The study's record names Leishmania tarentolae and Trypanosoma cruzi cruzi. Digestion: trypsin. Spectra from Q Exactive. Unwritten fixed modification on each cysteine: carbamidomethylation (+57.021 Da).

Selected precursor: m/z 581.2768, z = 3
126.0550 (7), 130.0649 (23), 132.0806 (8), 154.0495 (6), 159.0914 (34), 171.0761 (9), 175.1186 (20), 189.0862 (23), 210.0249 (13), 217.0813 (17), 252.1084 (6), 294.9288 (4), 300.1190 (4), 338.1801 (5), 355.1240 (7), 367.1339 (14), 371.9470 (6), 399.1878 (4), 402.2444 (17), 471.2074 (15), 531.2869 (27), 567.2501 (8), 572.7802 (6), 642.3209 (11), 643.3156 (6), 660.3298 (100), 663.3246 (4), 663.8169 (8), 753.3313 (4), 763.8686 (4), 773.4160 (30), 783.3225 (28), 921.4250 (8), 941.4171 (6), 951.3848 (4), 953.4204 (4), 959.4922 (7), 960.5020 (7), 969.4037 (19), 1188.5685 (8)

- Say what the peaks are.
  - y5, 660.3298
- imm. W, 159.0914
- y6, 773.4160
- b7, 783.3225
- y4, 531.2869
- a2, 189.0862
- y1, 175.1186
- b8, 969.4037
- y3, 402.2444
- b2, 217.0813
- int HND, 367.1339
- y5-H2O, 642.3209
- y9, 1188.5685
- y7 isotope, 960.5020
- y7, 959.4922
- int HN, 252.1084
- int TVH, 338.1801
- b4-H2O, 399.1878
- b8-H2O, 951.3848
- b3-H2O, 300.1190

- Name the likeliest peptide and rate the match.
  SETVHNDWIEENLR
How sure: 0.99

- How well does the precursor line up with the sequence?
  theoretical_mz=581.2762; error=+1.1 ppm.

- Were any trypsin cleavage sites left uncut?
  No.